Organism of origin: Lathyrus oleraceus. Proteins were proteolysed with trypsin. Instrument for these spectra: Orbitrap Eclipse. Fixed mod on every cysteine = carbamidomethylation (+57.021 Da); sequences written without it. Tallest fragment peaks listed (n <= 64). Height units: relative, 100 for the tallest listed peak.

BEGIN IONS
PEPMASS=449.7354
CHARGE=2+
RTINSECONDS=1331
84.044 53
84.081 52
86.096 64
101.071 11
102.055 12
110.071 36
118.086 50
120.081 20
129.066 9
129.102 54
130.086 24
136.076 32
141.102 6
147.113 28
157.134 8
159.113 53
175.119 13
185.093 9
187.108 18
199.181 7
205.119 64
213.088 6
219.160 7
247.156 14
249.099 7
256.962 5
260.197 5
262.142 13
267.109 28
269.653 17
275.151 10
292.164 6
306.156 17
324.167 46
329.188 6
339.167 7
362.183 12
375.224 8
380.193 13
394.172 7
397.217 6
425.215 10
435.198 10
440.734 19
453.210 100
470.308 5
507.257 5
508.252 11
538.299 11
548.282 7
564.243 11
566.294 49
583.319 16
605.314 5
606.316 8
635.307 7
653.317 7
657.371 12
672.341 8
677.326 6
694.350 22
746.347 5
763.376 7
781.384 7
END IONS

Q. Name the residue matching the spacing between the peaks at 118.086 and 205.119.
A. Observed 87.033, residue mass 87.032, matched to serine (S).

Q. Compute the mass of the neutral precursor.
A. From (m/z − 1.00728) × 2 we get 897.456 Da.

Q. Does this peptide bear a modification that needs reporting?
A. No.

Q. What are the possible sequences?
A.
1. SVHELQSV 0.99

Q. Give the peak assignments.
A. 84.044 is immonium E-H2O, 86.096 is immonium L/I, 101.071 is immonium Q, 102.055 is immonium E, 110.071 is immonium H, 118.086 is y1, 159.113 is a2, 187.108 is b2, 205.119 is y2, 249.099 is int. HE-H2O, 267.109 is int. HE, 306.156 is b3-H2O, 324.167 is b3, 339.167 is b6-NH3 2+, 362.183 is int. HEL-H2O, 380.193 is int. HEL, 397.217 is y7-H2O 2+, 425.215 is a4, 435.198 is b4-H2O, 440.734 is precursor-H2O 2+, 453.210 is b4, 508.252 is int. HELQ, 538.299 is a5, 548.282 is b5-H2O, 566.294 is b5, 677.326 is b6-NH3, 694.350 is b6, 763.376 is b7-H2O, 781.384 is b7

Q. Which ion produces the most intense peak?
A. m/z 453.210 = b4; the first 4 residues (SVHE), charge 1+.